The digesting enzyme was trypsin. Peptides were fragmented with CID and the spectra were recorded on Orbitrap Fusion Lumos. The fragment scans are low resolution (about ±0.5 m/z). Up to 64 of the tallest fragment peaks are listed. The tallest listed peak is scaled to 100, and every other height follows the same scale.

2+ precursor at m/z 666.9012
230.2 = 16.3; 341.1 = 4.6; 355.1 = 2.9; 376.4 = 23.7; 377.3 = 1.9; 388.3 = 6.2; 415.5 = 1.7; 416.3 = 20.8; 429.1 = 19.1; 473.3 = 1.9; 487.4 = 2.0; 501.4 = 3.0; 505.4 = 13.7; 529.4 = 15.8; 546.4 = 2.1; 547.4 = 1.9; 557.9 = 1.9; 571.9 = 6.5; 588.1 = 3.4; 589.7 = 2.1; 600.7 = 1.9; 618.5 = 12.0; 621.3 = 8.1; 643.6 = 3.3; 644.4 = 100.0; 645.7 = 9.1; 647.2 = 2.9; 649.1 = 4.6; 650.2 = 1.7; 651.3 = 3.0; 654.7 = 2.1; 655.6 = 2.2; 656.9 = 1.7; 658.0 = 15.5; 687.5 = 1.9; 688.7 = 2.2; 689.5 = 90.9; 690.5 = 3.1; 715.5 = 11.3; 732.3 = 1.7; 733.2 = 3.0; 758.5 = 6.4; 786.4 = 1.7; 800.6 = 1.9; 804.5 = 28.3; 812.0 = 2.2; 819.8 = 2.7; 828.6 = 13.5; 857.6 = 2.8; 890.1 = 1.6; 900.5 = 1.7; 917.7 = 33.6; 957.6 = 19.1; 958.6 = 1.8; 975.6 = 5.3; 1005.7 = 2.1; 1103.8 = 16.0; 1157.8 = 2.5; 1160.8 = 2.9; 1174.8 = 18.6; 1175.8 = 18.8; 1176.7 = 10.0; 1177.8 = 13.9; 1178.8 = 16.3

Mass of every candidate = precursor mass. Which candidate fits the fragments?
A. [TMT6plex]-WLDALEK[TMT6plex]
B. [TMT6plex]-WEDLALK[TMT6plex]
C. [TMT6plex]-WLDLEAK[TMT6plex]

Best fit: A

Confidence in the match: 0.99
Fragment matches: 376.4 y1; 505.4 y2; 618.5 y3; 689.5 y4; 804.5 y5; 917.7 y6; 416.3 b1; 529.4 b2; 644.4 b3; 715.5 b4; 828.6 b5; 957.6 b6; 388.3 a1; 501.4 a2; 658.0 p-H2O^2; 377.3 y1 iso1; 690.5 y4 iso1; 958.6 b6 iso1